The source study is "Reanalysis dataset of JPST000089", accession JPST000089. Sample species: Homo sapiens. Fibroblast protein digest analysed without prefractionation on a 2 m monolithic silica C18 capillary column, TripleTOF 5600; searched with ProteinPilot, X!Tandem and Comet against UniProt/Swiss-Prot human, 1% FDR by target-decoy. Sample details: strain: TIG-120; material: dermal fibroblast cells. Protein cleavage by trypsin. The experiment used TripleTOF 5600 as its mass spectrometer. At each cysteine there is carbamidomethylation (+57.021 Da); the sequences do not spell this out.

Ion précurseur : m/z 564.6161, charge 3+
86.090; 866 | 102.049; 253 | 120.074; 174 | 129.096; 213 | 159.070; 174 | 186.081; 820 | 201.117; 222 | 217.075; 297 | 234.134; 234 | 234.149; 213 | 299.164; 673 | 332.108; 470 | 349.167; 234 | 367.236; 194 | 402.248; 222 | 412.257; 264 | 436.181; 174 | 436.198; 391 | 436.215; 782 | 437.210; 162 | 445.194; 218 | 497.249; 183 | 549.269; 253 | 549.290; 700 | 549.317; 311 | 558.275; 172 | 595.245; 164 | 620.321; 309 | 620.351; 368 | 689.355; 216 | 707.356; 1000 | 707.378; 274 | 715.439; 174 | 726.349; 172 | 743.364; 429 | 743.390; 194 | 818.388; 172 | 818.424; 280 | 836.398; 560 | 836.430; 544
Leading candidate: ANLISEDIESAISDSK
Certainty: 99%
PTMs: none | Calculated monoisotopic mass: 1690.8261 Da | Explained intensity: 38% | Protein's organism: Homo sapiens | Residues whose order the peaks leave open: A1-I4, S5-D7, S15-K16
Peaks accounted for: 234.149 (y2+), 332.108 (internal-SED), 349.167 (y3+), 412.257 (b4+), 436.198 (y4+), 445.194 (internal-ISED), 549.290 (y5+), 620.321 (y6+), 689.355 (y7-H2O+), 707.356 (y7+), 743.364 (b7+), 818.388 (y8-H2O+), 836.398 (y8+)